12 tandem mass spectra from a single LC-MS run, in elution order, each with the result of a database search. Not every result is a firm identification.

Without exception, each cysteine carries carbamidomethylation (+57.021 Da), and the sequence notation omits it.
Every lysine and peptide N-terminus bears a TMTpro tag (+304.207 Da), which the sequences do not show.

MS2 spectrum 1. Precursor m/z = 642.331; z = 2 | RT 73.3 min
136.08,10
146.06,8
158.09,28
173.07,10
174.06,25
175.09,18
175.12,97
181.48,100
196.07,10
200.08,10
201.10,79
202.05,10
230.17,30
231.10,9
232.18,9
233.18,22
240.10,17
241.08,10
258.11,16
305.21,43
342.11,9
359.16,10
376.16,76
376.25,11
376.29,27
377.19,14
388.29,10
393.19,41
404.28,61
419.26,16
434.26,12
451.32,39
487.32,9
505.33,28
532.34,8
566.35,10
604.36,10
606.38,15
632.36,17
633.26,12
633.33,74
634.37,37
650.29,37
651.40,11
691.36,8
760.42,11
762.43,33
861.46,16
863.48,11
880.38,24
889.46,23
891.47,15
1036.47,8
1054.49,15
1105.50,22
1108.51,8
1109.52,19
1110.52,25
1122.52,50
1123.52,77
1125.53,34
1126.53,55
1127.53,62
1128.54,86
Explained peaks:
ion	m/z
y1-NH3	158.09
y1	175.12
cleaved tag	305.21
TEQ internal	359.16
y2-NH3	376.16
a1	376.29
y2	393.19
b1	404.28
b2-H2O	487.32
b2	505.33
a3	606.38
y4-NH3	633.26
prec-H2O(2+)	633.33
b3	634.37
y4	650.29
b4	762.43
a5	863.48
y6	880.38
b5	891.47
Peptide candidates:
  VTEQEW[Dioxidation]R, probability 90%

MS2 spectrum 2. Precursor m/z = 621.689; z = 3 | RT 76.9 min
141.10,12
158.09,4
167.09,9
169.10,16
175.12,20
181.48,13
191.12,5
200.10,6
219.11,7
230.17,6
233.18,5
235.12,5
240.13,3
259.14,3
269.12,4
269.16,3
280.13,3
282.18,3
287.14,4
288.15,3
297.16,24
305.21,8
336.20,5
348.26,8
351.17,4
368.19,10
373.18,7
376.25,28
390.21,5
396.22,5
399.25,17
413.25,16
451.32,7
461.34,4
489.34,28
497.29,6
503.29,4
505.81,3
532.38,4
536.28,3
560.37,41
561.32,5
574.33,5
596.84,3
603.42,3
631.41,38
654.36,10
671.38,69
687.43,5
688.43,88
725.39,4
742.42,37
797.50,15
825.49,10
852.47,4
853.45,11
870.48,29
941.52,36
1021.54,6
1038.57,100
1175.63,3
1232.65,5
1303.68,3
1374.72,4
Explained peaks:
ion	m/z
PA-CO internal	141.10
y1-NH3	158.09
PA internal	169.10
y1	175.12
AQ internal	200.10
HP internal	235.12
APA internal	240.13
y2-NH3	259.14
PAI internal	282.18
PAQ internal	297.16
cleaved tag	305.21
y6(2+)	336.20
a1	348.26
PAQA internal	368.19
y3-NH3	373.18
b1	376.25
y3	390.21
PAIN internal	396.22
b6(2+)	413.25
a2	461.34
b2	489.34
b8(2+)	497.29
y4	503.29
a3	532.38
PAQAPA internal	536.28
b3	560.37
b9(2+)	561.32
y5	574.33
b10(2+)	596.84
a4	603.42
b4	631.41
y6-NH3	654.36
y6	671.38
b5	688.43
y7-NH3	725.39
y7	742.42
a6	797.50
b6	825.49
y8-H2O	852.47
y8-NH3	853.45
y8	870.48
y9	941.52
y10-NH3	1021.54
y10	1038.57
y11	1175.63
y12	1232.65
y13	1303.68
y14	1374.72
Peptide candidates:
  ALAAGHPAQAPAINTR, probability 99%

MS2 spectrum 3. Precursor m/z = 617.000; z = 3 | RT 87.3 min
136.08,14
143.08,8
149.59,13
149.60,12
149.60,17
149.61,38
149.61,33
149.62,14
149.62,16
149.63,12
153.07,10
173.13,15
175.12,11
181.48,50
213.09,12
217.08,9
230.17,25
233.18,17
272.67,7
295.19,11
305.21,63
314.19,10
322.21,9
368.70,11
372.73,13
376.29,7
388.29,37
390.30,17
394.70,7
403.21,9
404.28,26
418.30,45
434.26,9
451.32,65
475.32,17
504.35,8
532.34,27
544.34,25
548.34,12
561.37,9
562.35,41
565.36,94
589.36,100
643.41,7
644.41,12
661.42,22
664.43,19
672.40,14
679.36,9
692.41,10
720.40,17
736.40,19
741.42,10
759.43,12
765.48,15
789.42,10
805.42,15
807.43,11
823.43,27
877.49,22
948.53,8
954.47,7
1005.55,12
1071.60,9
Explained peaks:
ion	m/z
cleaved tag	305.21
a1	390.30
b1	418.30
y1	451.32
a2	504.35
b2	532.34
y2-NH3	548.34
a3	561.37
y2	565.36
b3	589.36
y3	664.43
b4-CH4SO	672.40
b4	736.40
b5-CH4SO	759.43
y4	765.48
b5-H2O	805.42
b5	823.43
y5-NH3	877.49
b6	954.47
Peptide candidates:
  INGM[Oxidation]SMETVNK selected as M+1, probability 90%
  INGMSM[Oxidation]ETVNK selected as M+1, probability 10%
These differ only in where the modification sits.

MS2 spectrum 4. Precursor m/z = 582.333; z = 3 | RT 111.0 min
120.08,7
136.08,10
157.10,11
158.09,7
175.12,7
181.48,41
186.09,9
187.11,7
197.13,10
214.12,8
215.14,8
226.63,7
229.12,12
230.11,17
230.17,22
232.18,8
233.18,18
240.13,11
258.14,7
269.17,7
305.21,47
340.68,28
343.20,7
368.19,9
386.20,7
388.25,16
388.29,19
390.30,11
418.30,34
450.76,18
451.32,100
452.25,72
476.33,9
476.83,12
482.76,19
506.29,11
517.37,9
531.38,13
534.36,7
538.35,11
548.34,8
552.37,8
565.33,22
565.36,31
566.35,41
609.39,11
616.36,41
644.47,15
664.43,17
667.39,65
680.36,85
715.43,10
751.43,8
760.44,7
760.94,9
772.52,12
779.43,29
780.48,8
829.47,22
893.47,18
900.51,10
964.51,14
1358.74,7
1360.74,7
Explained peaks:
ion	m/z
cleaved tag	305.21
y1	451.32
b1	452.25
y2-H2O	548.34
b2	565.33
y2	566.35
b3-CH4SO	616.36
y3	667.39
b3	680.36
b4-CH4SO	715.43
a4	751.43
b4	779.43
y4	780.48
b5-CH4SO	829.47
b5	893.47
b6-CH4SO	900.51
b6	964.51
Peptide candidates:
  M[Oxidation]IDVNALTDK selected as M+1, probability 99%

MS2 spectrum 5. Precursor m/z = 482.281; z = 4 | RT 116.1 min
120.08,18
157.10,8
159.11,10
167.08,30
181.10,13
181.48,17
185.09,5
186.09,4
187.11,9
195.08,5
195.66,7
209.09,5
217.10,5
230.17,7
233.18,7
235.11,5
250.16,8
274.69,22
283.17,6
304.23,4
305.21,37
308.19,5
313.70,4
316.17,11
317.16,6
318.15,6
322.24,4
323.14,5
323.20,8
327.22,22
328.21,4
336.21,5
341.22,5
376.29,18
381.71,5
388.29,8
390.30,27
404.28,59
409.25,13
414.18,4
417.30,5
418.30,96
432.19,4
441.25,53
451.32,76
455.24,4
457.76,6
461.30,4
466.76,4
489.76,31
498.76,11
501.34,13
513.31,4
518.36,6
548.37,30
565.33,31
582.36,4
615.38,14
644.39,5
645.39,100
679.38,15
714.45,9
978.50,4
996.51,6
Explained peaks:
ion	m/z
immonium F	120.08
y2(2+)	274.69
cleaved tag	305.21
T[Dehydrated]FS internal	318.15
a1	390.30
b1	418.30
NT[Dehydrated]FS internal	432.19
y1	451.32
b2-CH4SO	501.34
y2	548.37
b2	565.33
b3-CH4SO	615.38
b3	679.38
y4-H2O	714.45
b6-H2O	978.50
b6	996.51
Peptide candidates:
  IM[Oxidation]NT[Dehydrated]FSVVPSPK, probability 85%
  another sequence or form, probability 15%

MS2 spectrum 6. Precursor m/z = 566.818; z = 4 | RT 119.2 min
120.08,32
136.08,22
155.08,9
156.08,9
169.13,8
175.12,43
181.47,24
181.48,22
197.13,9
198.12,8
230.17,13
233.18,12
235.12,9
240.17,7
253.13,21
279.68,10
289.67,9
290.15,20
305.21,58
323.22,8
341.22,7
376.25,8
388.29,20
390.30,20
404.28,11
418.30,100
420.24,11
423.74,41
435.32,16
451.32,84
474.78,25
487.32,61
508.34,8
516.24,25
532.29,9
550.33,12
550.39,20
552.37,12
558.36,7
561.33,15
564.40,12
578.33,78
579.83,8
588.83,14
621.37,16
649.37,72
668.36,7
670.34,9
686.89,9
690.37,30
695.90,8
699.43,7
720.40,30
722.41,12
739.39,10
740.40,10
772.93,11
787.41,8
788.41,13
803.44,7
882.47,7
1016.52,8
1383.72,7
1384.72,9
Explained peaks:
ion	m/z
AT[Dehydrated] internal	155.08
T[Dehydrated]I-CO internal	169.13
y1	175.12
T[Dehydrated]I internal	197.13
y2	290.15
cleaved tag	305.21
a1	390.30
b1	418.30
y5(2+)	474.78
y4	516.24
y6(2+)	532.29
a2	550.33
b2	578.33
y7-H2O(2+)	579.83
y7(2+)	588.83
a3	621.37
b3	649.37
y9(2+)	686.89
b4	720.40
y10(2+)	722.41
y11(2+)	772.93
b5-H2O	803.44
Peptide candidates:
  LCAATAT[Dehydrated]ILDKPEDR, probability 75%
  LCAAT[Dehydrated]ATILDKPEDR, probability 5%
  another sequence or form, probability 20%
These differ only in where the modification sits.

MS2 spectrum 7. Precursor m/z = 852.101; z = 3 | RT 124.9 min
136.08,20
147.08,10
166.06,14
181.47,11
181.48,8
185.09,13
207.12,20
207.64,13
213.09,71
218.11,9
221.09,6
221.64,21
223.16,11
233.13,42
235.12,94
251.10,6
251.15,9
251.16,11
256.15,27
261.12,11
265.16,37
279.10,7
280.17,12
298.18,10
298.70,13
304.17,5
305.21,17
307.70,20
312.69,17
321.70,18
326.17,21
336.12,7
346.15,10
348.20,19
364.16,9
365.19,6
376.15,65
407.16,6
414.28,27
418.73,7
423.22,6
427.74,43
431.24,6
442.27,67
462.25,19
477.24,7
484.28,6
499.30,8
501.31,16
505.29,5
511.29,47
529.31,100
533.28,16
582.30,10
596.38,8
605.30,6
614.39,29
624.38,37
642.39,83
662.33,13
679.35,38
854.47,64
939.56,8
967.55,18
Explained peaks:
ion	m/z
immonium Y	136.08
y1	147.08
PD-CO internal	185.09
PH-CO internal	207.12
PD internal	213.09
y2	218.11
YG internal	221.09
b1(2+)	221.64
HI-CO internal	223.16
PY-CO internal	233.13
PH internal	235.12
YD-CO internal	251.10
HI internal	251.15
b2-H2O(2+)	256.15
PY internal	261.12
b2(2+)	265.16
YD internal	279.10
SLP-H2O internal	280.17
SLP internal	298.18
cleaved tag	305.21
b3-H2O(2+)	312.69
b3(2+)	321.70
LPD internal	326.17
DYG internal	336.12
EPH-H2O internal	346.15
PHI internal	348.20
EPH internal	364.16
HIN internal	365.19
PYD internal	376.15
DYGA internal	407.16
a1	414.28
b5-H2O(2+)	418.73
PDLP internal	423.22
b5(2+)	427.74
b1	442.27
PHIN internal	462.25
LEPH internal	477.24
b6(2+)	484.28
a2	501.31
b2-H2O	511.29
b2	529.31
PHINA internal	533.28
y5	582.30
a3	614.39
b3-H2O	624.38
b3	642.39
y6-NH3	662.33
y6	679.35
b5	854.47
a6	939.56
b6	967.55
Peptide candidates:
  HSLPDLPYDYGALEPHINAQ, probability 90%

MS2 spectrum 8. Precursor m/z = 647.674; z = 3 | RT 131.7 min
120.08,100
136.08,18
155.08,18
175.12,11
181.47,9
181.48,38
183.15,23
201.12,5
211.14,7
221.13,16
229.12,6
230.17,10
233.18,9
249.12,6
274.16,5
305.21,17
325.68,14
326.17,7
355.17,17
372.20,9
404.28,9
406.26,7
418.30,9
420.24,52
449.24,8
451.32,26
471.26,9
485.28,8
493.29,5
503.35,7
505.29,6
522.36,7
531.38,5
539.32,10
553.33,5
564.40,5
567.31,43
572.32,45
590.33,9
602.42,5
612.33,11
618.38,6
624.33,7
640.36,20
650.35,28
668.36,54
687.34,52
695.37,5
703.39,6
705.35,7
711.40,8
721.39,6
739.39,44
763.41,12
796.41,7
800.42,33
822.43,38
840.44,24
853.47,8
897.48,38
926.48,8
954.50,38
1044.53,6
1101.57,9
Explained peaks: nothing assigned
Peptide candidates: unassigned

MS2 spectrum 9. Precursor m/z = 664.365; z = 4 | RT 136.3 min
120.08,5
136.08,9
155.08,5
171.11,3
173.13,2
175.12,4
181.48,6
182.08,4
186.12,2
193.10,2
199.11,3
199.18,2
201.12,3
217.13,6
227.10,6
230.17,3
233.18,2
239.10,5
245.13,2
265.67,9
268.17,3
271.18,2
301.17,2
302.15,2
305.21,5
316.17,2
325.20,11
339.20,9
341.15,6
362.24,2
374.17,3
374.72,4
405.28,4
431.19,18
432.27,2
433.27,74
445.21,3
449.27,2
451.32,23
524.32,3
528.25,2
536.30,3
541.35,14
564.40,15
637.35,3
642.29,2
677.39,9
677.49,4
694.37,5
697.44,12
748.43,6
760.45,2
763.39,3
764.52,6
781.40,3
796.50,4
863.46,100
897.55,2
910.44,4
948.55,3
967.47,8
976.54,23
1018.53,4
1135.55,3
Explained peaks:
ion	m/z
immonium F	120.08
cleaved tag	305.21
b1	362.24
b2	449.27
y1	451.32
b3	536.30
y2	564.40
b4	637.35
y3	677.49
b5	694.37
b6-H2O	763.39
y4	764.52
b6	781.40
b7	910.44
b8	967.47
b10	1135.55
Peptide candidates:
  GSSTGSEGPAPGFPENLSLLK selected as M+1, probability 99%

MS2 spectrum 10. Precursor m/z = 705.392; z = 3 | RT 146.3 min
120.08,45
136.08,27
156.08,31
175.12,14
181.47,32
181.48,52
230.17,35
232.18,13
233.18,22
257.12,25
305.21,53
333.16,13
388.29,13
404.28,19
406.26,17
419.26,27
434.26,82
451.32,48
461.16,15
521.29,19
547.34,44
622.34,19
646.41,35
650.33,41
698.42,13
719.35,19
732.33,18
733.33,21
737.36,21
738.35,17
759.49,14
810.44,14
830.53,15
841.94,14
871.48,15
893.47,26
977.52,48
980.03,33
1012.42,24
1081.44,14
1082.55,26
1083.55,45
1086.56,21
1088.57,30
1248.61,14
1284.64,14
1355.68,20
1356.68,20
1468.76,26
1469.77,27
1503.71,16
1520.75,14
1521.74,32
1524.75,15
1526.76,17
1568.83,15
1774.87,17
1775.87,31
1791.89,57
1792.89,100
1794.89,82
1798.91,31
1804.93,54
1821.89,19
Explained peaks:
ion	m/z
immonium Y	136.08
cleaved tag	305.21
a1	406.26
b1	434.26
y1	451.32
b2	547.34
b3	646.41
b4	759.49
b5	830.53
y4	871.48
y7	1284.64
y8	1355.68
y8 iso1	1356.68
y9	1468.76
y9 iso1	1469.77
Peptide candidates:
  ELVLALYDYQEK with a sodium ion in place of a proton (+21.982 Da) (unlocalised), probability 90%

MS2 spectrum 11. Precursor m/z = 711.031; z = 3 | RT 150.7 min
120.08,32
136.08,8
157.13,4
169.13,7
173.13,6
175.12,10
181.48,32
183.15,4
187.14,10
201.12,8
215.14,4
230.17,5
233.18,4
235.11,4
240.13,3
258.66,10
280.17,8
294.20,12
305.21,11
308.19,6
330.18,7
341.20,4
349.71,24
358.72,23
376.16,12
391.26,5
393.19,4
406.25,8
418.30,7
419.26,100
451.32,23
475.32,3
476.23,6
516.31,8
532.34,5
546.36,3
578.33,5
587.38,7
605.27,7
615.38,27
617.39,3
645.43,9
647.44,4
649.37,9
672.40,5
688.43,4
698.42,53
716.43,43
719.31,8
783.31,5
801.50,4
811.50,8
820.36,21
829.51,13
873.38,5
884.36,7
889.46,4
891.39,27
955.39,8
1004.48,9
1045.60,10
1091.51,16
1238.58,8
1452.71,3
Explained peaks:
ion	m/z
immonium F	120.08
VT-CO internal	173.13
y1	175.12
TI-CO internal	187.14
VT internal	201.12
TI internal	215.14
FS internal	235.11
cleaved tag	305.21
y2-NH3	376.16
a1	391.26
y2	393.19
b1	419.26
y3-CH4SO	476.23
b2	516.31
a3	587.38
y4-CH4SO	605.27
b3	615.38
a4	688.43
b4-H2O	698.42
b4	716.43
y5-CH4SO	719.31
y5	783.31
b5-H2O	811.50
y6-CH4SO	820.36
b5	829.51
y6	884.36
y7-CH4SO	891.39
y7	955.39
y8-CH4SO	1004.48
b7-H2O	1045.60
y9-CH4SO	1091.51
y10-CH4SO	1238.58
y12-CH4SO	1452.71
Peptide candidates:
  NPVTIFSLATNEM[Oxidation]W[Dioxidation]R, probability 90%

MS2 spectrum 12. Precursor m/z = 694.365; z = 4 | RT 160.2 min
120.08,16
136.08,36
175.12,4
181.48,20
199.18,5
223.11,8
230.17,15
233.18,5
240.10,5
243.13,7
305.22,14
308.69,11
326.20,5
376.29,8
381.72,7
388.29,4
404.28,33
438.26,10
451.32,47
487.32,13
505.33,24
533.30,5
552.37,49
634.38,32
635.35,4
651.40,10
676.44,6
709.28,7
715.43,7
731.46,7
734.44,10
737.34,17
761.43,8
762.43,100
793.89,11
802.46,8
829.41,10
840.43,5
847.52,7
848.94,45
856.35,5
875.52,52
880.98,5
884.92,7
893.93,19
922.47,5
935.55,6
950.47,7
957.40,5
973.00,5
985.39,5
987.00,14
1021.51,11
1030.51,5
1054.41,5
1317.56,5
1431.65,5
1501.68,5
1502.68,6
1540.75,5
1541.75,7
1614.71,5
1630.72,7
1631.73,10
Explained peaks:
ion	m/z
immonium F	120.08
immonium Y	136.08
IE internal	243.13
cleaved tag	305.22
a1	376.29
b1	404.28
y1	451.32
b2-H2O	487.32
b2	505.33
y2	552.37
b3	634.38
y3	715.43
a4	734.44
y10(2+)	737.34
b4	762.43
y11(2+)	793.89
y4	802.46
y12(2+)	829.41
a5	847.52
b5	875.52
y13-H2O(2+)	884.92
y13(2+)	893.93
y14(2+)	950.47
Peptide candidates:
  VTEQLIEAISNGDFESYTK with a sodium ion in place of a proton (+21.982 Da) (unlocalised), probability 90%

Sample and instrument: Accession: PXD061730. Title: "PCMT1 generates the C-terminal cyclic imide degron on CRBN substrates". The study's record names Homo sapiens and Mus musculus. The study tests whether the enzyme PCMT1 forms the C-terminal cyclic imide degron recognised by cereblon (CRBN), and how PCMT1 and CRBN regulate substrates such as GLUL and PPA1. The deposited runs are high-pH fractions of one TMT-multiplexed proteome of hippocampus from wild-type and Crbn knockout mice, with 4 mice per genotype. Urea lysis, reduction and alkylation, methanol-chloroform precipitation, Lys-C/trypsin digestion, TMTpro 16-plex labelling, high-pH reverse-phase fractionation into 20 pooled fractions, LC-MS/MS on an Orbitrap Eclipse. The sample: run type: fraction series; material: hippocampus; tmt channels: wild type and Crbn knockout mice (4 each); fraction: 14. Protease for the digest: trypsin. Mass spectrometer Orbitrap Eclipse, fragmentation HCD.